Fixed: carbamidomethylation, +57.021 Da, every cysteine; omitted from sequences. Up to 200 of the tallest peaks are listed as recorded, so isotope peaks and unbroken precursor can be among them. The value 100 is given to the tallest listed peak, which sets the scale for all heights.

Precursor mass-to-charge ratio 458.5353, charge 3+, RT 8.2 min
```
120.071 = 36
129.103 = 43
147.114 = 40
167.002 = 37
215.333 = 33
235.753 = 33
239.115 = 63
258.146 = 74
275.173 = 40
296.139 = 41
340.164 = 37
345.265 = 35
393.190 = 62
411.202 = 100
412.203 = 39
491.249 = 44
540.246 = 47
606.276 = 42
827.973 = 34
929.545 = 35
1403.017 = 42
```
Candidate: HTTAENNDSEQK
Est. probability: 99%
Chemical formula: C53H84N18O25; Explained intensity: 66%; Cleavages seen: 8 of 11; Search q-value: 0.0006; Source protein: Uncharacterized protein LOC113494730 (LOC113494730, A0A7E5VL01); Position in protein: 289-300; Protein's organism: Trichoplusia ni; Neutral mass: 1372.584 Da
Peak identities:
y1 147.114
y2 275.173
y4 491.249
y5 606.276
b2 239.115
b3 340.164
b4 411.202
b5 540.246
y1-H2O 129.103
y2-NH3 258.146
b4-H2O 393.190
b4 iso1 412.203

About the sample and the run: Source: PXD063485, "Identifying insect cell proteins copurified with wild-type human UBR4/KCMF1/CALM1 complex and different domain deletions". Biological source: Trichoplusia ni. Conditions of this sample: strain: High Five cells; material: purified recombinant human UBR4/KCMF1/CALM1 complex with copurified insect proteins; extract: HisTrap affinity and size-exclusion purification. The digest was prepared with trypsin. The fragmentation method was HCD, and the measurements were made on Orbitrap Exploris 480.